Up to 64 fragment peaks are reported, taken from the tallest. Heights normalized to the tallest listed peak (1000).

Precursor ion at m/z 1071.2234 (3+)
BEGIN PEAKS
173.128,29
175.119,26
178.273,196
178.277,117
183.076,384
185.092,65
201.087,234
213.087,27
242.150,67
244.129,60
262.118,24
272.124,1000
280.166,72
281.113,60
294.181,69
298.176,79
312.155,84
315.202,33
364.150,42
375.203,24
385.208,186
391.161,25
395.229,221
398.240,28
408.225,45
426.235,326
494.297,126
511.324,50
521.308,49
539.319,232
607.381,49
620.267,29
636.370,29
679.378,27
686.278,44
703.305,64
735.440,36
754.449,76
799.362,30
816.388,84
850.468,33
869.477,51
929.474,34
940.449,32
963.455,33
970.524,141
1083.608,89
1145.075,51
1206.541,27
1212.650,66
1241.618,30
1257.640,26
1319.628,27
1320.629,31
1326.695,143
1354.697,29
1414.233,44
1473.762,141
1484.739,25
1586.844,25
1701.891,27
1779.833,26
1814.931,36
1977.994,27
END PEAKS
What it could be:
1. (ac)-SAALPSIQLPVDYNNLFNEITDFLVTFK, probability 99%
Mods: acetylation on the N-terminus
Calculated mass: 3210.6489 Da
Error: -0.2 ppm
Explained intensity: 77%
Protein match: DNA replication licensing factor MCM7 (MCM7, P38132)
Protein positions: 2-29
Marked peaks:
BEGIN PEAKS
173.128,29 unassigned
175.119,26 unassigned
178.273,196 unassigned
178.277,117 unassigned
183.076,384 b2-H2O
185.092,65 internal PS
201.087,234 b2
213.087,27 unassigned
242.150,67 internal IQ
244.129,60 a3
262.118,24 internal FN
272.124,1000 b3
280.166,72 internal LPS-H2O
281.113,60 unassigned
294.181,69 y2
298.176,79 internal LPS
312.155,84 internal PVD
315.202,33 unassigned
364.150,42 internal TDF
375.203,24 internal NLF
385.208,186 b4
391.161,25 internal FNE
395.229,221 y3
398.240,28 unassigned
408.225,45 unassigned
426.235,326 y7-H2O^2
494.297,126 y4
511.324,50 unassigned
521.308,49 unassigned
539.319,232 internal PSIQL
607.381,49 y5
620.267,29 unassigned
636.370,29 internal PSIQLP
679.378,27 unassigned
686.278,44 unassigned
703.305,64 internal PVDYNN
735.440,36 unassigned
754.449,76 y6
799.362,30 unassigned
816.388,84 unassigned
850.468,33 unassigned
869.477,51 y7
929.474,34 unassigned
940.449,32 unassigned
963.455,33 unassigned
970.524,141 y8
1083.608,89 y9
1145.075,51 y19^2
1206.541,27 unassigned
1212.650,66 y10
1241.618,30 unassigned
1257.640,26 unassigned
1319.628,27 unassigned
1320.629,31 unassigned
1326.695,143 y11
1354.697,29 unassigned
1414.233,44 y24^2
1473.762,141 y12
1484.739,25 unassigned
1586.844,25 y13
1701.891,27 unassigned
1779.833,26 unassigned
1814.931,36 y15
1977.994,27 y16
END PEAKS

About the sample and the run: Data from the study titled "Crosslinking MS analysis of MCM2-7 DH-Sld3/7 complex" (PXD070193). Organism of origin: Saccharomyces cerevisiae. Sample details: run type: fraction series; material: purified MCM2-7 double hexamer-Sld3/Sld7 protein complex; treatment: BS3 crosslinking; dose: 5 mM BS3; extract: tryptic peptides, size exclusion enriched crosslinked peptides; fraction: SEC fraction 9. Digestion enzyme: trypsin. The peptides were measured on Orbitrap Fusion Lumos.